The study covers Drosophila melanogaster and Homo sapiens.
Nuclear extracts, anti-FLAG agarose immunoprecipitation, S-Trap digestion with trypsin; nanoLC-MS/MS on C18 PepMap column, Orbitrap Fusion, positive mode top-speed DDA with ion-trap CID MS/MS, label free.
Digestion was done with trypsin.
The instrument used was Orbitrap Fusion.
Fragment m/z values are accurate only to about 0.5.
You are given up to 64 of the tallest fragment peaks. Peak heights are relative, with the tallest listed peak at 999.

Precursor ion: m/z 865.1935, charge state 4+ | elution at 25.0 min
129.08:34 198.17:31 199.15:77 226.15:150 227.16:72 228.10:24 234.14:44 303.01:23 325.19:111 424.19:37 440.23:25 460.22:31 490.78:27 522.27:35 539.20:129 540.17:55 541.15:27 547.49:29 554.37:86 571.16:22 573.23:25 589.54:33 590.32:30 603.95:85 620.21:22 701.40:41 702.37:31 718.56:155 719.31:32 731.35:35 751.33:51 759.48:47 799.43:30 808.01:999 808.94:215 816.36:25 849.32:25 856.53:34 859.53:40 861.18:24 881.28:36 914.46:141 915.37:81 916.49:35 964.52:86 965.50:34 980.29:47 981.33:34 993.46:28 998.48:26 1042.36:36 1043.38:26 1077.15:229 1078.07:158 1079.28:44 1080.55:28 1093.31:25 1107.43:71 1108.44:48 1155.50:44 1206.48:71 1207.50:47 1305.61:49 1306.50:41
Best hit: IIMANAHLENVVPQVVDPPQHLQPQQEEQR
Est. probability: 99%
Lower-ranked matches: none in contention
PTMs: none
Calculated monoisotopic mass: 3456.7572 Da
Share of listed intensity explained: 55%
Bond coverage: 11 of 29
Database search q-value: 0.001
Order not shown by the fragments: I1-H7, L8-E9, P13-Q14, V15-D17, P18-H21, P24-E28, Q29-R30
Annotation: 303.01 [y2] | 914.46 [y7] | 1042.36 [y8] | 1155.50 [y9] | 808.01 [y13++] | 964.52 [y16++] | 1077.15 [y18++] | 718.56 [y18+++] | 751.33 [b7] | 993.46 [b9] | 1107.43 [b10] | 554.37 [b10++] | 1206.48 [b11] | 603.95 [b11++] | 1305.61 [b12] | 199.15 [a2] | 915.37 [y7 isotope] | 1043.38 [y8 isotope] | 1108.44 [b10 isotope] | 1207.50 [b11 isotope] | 1306.50 [b12 isotope]